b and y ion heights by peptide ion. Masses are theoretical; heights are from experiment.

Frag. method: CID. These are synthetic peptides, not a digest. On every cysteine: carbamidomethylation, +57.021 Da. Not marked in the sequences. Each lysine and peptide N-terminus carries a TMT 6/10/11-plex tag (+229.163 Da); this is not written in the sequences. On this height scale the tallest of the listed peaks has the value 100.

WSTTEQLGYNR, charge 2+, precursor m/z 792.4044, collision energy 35
289.16(3) = y_2
416.25(39) = b_1
452.23(4) = y_3
490.74(1) = y_8++
503.28(19) = b_2
509.25(17) = y_4
541.27(1) = y_9++
584.78(4) = y_10++
604.33(14) = b_3
622.33(14) = y_5
705.38(46) = b_4
750.39(54) = y_6
834.42(45) = b_5
879.43(17) = y_7
962.48(54) = b_6
980.48(22) = y_8
1075.56(39) = b_7
1081.53(30) = y_9
1132.58(29) = b_8
1168.56(100) = y_10
1295.65(16) = b_9
1409.69(38) = b_10

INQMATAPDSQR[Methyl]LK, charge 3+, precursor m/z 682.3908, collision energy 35
330.24(1) = y_3++
343.25(11) = b_1
376.28(21) = y_1
394.27(3) = y_4++
437.79(100) = y_5++
457.30(13) = b_2
489.36(24) = y_2
495.30(3) = y_6++
543.83(11) = y_7++
579.35(9) = y_8++
585.36(19) = b_3
629.87(8) = y_9++
659.48(3) = y_3
665.39(20) = y_10++
716.40(14) = b_4
730.91(15) = y_11++
778.91(8) = b_12++
787.43(16) = b_5
794.94(9) = y_12++
835.45(16) = b_13++
851.96(51) = y_13++
874.57(6) = y_5
888.48(12) = b_6
959.52(24) = b_7
989.59(1) = y_6
1056.57(1) = b_8
1086.65(19) = y_7
1157.68(4) = y_8
1171.60(35) = b_9
1258.63(5) = b_10
1329.77(3) = y_10
1386.69(1) = b_11
1460.81(1) = y_11

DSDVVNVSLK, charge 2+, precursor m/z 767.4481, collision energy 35
345.20(14) = b_1
376.28(35) = y_1
395.26(1) = y_5++
432.23(6) = b_2
489.36(19) = y_2
494.32(2) = y_7++
547.26(100) = b_3
551.84(1) = y_8++
576.39(48) = y_3
595.35(2) = y_9++
646.32(35) = b_4
675.46(20) = y_4
745.39(49) = b_5
789.50(40) = y_5
859.44(34) = b_6
888.57(31) = y_6
958.50(29) = b_7
987.64(64) = y_7
1045.54(13) = b_8
1102.67(7) = y_8
1158.62(9) = b_9
1189.70(14) = y_9

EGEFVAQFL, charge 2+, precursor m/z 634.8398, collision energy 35
279.17(36) = y_2
407.23(11) = y_3
478.27(18) = y_4
545.28(4) = b_3
577.33(13) = y_5
692.35(7) = b_4
724.40(2) = y_6
791.41(44) = b_5
862.45(22) = b_6
990.51(100) = b_7
1137.58(2) = b_8

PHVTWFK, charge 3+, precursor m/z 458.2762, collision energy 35
232.64(10) = b_2++
262.18(4) = y_2++
282.18(15) = b_3++
332.70(63) = b_4++
355.22(21) = y_3++
376.28(51) = y_1
405.74(16) = y_4++
425.74(37) = b_5++
464.28(28) = b_2
499.28(14) = b_6++
523.34(100) = y_2
563.35(32) = b_3
664.40(25) = b_4
709.42(42) = y_3
810.47(12) = y_4
850.48(3) = b_5

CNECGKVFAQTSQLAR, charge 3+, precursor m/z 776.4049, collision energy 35
604.30(80) = b_6++
633.29(20) = b_3
653.84(80) = b_7++
675.38(40) = y_6
727.37(100) = b_8++
739.44(40) = y_11++
762.89(40) = b_9++
767.95(40) = y_12++
803.44(20) = y_7
826.92(60) = b_10++
847.96(40) = y_13++
874.47(40) = y_8
877.44(40) = b_11++
912.49(20) = y_14++
920.96(20) = b_12++
969.51(40) = y_15++
984.99(60) = b_13++
1021.54(40) = y_9
1041.53(60) = b_14++
1077.05(80) = b_15++
1120.61(20) = y_10

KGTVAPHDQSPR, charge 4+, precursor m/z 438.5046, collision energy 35
175.12(5) = y_1
272.17(2) = y_2
294.22(1) = b_1++
301.65(1) = y_5++
322.73(1) = b_2++
336.17(1) = y_9+++
359.20(8) = y_3
369.86(7) = y_10+++
370.18(5) = y_6++
373.25(8) = b_3++
383.91(16) = b_7+++
418.70(10) = y_7++
422.79(68) = b_4++
454.22(1) = y_8++
458.31(100) = b_5++
464.94(6) = b_9+++
487.26(23) = y_4
493.95(6) = b_10+++
503.76(2) = y_9++
506.83(22) = b_6++
526.30(6) = b_11+++
554.28(2) = y_10++
575.36(6) = b_7++
582.79(1) = y_11++
587.43(2) = b_1
602.29(33) = y_5
632.87(2) = b_8++
739.35(5) = y_6
740.42(1) = b_10++
836.40(2) = y_7

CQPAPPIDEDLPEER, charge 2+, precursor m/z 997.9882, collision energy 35
304.16(8) = y_2
390.20(17) = b_1
433.20(1) = y_3
518.26(31) = b_2
530.26(11) = y_4
615.31(7) = b_3
643.34(100) = y_5
655.32(3) = y_11++
686.35(48) = b_4
739.36(2) = y_13++
758.37(8) = y_6
783.40(2) = b_5
887.41(39) = y_7
1002.44(1) = y_8
1108.57(39) = b_8
1115.52(1) = y_9
1212.57(6) = y_10
1237.61(5) = b_9
1309.63(49) = y_11
1352.64(69) = b_10
1380.66(4) = y_12
1465.72(14) = b_11
1477.72(39) = y_13
1691.81(5) = b_13
1820.86(5) = b_14

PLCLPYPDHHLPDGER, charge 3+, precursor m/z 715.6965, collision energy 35
304.16(10) = y_2
327.22(3) = b_1
343.68(9) = y_6++
361.18(69) = y_3
412.21(18) = y_7++
440.31(9) = b_2
476.21(7) = y_4
480.74(72) = y_8++
538.25(6) = y_9++
573.26(100) = y_5
586.78(35) = y_10++
600.34(50) = b_3
661.84(24) = b_9++
668.31(6) = y_11++
686.35(74) = y_6
730.37(51) = b_10++
773.38(10) = y_13++
786.91(88) = b_11++
810.47(7) = b_5
823.41(46) = y_7
835.44(3) = b_12++
853.39(6) = y_14++
892.95(71) = b_13++
909.93(3) = y_15++
921.46(9) = b_14++
960.46(22) = y_8
973.54(66) = b_6
985.99(16) = b_15++
1075.49(4) = y_9
1172.54(19) = y_10
1185.62(47) = b_8
1322.68(12) = b_9
1335.61(3) = y_11
1432.66(3) = y_12